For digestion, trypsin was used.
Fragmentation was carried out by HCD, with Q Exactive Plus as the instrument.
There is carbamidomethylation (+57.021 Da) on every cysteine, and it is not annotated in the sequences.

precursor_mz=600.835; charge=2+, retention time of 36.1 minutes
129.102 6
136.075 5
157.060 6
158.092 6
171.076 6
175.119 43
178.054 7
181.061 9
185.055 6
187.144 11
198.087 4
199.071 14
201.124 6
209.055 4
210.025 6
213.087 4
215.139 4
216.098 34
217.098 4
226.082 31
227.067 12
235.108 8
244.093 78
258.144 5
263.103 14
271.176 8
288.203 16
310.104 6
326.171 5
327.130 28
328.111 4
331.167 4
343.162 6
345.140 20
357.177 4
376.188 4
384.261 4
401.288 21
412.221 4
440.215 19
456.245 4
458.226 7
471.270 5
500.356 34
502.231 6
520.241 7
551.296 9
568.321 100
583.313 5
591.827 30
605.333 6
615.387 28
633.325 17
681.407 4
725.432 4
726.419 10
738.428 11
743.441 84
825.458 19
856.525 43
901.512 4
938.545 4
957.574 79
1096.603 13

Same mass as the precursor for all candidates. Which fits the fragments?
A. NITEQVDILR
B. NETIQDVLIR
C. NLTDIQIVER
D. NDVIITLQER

B. The b and y ion matches total 6 for A, 11 for B, 1 for C and 1 for D.

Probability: 99%
Labelled peaks:
mz,ion
158.092,y_1-NH3
175.119,y_1
187.144,int TI-CO
215.139,int TI
216.098,a_2
226.082,b_2-H2O
227.067,b_2-NH3
244.093,b_2
271.176,y_2-NH3
288.203,y_2
327.130,b_3-H2O
328.111,b_3-NH3
343.162,int QDV
345.140,b_3
357.177,int IQD
384.261,y_3-NH3
401.288,y_3
440.215,b_4-H2O
456.245,int IQDV
458.226,b_4
500.356,y_4
591.827,precursor-H2O²⁺
615.387,y_5
725.432,y_6-H2O
726.419,y_6-NH3
743.441,y_6
856.525,y_7
957.574,y_8
Looks chimeric with: FDLSGIPPAQR, charge 2, m/z 600.82; its peaks: b_2 263.103, b_3 376.188, y_4 471.270, b_5 520.241, y_5 568.321, b_6 633.325, y_6 681.407, y_7 738.428, y_8 825.458, y_9 938.545